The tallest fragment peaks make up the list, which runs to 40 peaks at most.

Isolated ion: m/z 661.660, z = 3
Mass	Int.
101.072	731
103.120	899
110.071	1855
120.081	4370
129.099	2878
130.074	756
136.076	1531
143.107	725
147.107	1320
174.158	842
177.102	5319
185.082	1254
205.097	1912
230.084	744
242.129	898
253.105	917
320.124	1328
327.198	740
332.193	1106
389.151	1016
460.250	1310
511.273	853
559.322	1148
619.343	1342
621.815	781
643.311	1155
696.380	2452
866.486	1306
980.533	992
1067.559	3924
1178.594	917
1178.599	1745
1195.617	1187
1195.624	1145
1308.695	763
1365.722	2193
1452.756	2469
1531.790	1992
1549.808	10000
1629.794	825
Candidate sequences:
- GFDNPSGLQSNGLHVQGQK (0.99)
PTMs: none
Chemical formula: C84H131N27O29
Monoisotopic mass: 1981.9606 Da
Share of listed intensity explained: 68%
Backbone bonds with an ion: 14 of 18
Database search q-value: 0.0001
Stretches of unproven order: G1-F2, G12-L13, G17-K19
Labelled peaks: y3 = 332.193, y4 = 460.250, y5 = 559.322, y6 = 696.380, y8 = 866.486, y9 = 980.533, y10 = 1067.559, y11 = 1195.617, y12 = 1308.695, y13 = 1365.722, y14 = 1452.756, y15 = 1549.808, b2 = 205.097, b3 = 320.124, y11-17 = 1178.594, y15-18 = 1531.790, a2 = 177.102, Imm-Q = 101.072, Imm-H = 110.071, Imm-F = 120.081

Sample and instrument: Peptides were produced with trypsin as the protease.